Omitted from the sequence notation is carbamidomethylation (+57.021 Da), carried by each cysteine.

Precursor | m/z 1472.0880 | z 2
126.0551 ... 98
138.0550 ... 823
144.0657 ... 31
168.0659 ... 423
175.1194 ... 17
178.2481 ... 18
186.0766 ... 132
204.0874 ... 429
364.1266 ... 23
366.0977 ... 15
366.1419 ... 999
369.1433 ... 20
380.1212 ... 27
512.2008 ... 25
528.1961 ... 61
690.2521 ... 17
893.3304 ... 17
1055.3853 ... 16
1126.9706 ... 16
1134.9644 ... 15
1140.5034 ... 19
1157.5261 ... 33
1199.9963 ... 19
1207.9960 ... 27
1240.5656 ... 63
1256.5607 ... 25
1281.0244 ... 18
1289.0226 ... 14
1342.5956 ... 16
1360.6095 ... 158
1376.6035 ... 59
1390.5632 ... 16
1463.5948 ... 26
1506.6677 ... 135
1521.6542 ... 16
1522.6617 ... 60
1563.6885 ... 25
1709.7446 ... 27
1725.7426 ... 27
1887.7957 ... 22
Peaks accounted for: none made
Likeliest peptide: not identified
Measured neutral mass: 2942.161 Da

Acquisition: The origin of the sample is Homo sapiens. Sample conditions: material: blood plasma, purified IgG; clinical group: prostate carcinoma; extract: HILIC N-glycopeptide enrichment. The protease used was trypsin. How were the spectra acquired? On Orbitrap Fusion Lumos, using HCD.